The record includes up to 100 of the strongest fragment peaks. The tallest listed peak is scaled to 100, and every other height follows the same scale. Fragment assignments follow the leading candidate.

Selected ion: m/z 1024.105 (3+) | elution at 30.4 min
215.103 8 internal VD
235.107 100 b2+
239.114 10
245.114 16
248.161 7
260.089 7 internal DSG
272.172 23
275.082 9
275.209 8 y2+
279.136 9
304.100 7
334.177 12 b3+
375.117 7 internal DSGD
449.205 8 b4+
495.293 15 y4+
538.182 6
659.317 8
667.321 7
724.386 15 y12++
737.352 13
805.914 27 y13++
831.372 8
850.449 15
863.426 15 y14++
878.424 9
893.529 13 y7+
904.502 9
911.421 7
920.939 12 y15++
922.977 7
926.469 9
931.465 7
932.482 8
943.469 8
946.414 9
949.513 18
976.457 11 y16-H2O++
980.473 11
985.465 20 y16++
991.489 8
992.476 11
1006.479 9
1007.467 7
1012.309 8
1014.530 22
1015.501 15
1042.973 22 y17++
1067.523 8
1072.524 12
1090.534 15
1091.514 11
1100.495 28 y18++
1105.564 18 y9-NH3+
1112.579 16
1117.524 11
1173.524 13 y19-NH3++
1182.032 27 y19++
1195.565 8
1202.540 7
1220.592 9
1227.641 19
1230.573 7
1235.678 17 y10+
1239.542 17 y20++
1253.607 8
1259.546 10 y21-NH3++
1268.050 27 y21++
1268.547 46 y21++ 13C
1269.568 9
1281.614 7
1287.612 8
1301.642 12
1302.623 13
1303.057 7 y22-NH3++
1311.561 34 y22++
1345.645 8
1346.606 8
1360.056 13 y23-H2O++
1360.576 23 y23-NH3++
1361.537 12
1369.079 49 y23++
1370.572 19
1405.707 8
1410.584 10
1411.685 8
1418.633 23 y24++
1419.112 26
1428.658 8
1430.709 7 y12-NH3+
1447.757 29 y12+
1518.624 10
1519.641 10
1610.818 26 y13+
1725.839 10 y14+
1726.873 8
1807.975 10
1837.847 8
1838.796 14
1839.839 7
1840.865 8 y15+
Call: SFVDSGDYDDEDDYPDLNDRLEGYKK
Probability correct: 0.99
Modified residues: none
Elemental formula: C132H188N32O53
Share of listed intensity explained: 52%
Bonds covered: 17 of 25

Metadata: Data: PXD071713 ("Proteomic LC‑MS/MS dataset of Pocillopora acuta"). The origin of the sample is Pocillopora acuta. Digestion enzyme: trypsin. Instrument: Q Exactive HF (fragmentation by HCD).